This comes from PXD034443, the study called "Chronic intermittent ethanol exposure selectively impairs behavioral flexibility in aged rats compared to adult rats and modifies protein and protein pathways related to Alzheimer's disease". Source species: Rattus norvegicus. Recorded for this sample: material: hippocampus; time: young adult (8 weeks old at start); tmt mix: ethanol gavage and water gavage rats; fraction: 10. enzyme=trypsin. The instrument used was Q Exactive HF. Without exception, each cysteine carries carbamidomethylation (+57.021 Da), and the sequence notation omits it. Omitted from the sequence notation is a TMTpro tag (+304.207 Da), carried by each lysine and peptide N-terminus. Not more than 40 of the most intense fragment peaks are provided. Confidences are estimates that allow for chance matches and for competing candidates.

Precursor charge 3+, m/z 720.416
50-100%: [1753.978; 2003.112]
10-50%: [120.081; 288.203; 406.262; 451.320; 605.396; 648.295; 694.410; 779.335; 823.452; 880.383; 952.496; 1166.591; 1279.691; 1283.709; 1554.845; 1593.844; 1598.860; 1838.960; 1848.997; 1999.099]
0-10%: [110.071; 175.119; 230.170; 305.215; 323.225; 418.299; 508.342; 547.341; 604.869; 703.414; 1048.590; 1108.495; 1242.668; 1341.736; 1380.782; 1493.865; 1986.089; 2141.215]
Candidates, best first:
* TPYLGDVAVVVNPGK, carrying a sodium ion in place of a proton (+21.982 Da) at an undetermined site (0.90)
Protein: Dihydropyrimidinase-related protein 5 (Dpysl5, Q9JHU0)
Protein's organism: Rattus norvegicus
Observed mass: 2158.226 Da
Assigned peaks: 305.22: cleaved tag | 406.26: b1 | 451.32: y1 | 508.34: y2 | 605.40: y3 | 1242.67: b9 | 1341.74: b10 | 1380.78: y11 | 1493.87: y12 | 1554.85: b12 | 1753.98: y14